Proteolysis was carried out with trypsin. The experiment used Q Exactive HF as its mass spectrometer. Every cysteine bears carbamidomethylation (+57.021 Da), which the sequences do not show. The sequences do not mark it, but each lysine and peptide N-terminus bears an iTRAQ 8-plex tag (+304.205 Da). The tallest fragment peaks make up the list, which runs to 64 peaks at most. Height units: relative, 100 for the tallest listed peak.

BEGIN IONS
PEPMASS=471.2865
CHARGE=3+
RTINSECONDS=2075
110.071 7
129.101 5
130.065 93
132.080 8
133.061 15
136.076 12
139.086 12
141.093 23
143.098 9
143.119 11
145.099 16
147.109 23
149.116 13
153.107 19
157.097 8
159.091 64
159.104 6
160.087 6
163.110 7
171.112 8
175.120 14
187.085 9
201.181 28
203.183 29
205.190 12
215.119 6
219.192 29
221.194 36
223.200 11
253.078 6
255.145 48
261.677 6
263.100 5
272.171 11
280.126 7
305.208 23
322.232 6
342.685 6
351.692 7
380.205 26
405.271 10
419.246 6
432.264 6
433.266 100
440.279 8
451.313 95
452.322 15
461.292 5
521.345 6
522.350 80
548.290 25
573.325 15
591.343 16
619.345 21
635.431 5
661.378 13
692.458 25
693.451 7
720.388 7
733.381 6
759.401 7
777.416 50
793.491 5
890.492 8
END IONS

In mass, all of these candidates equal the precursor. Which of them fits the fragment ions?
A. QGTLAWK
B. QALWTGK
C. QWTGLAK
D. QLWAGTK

Choice C (QWTGLAK).

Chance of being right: 99%
Identified fragments: 159.09 (immonium W), 261.68 (y2++), 305.21 (tag ion), 405.27 (a1), 433.27 (b1), 451.31 (y1), 522.35 (y2), 591.34 (a2), 619.35 (b2), 635.43 (y3), 692.46 (y4), 720.39 (b3), 759.40 (b4-H2O), 777.42 (b4), 793.49 (y5), 890.49 (b5)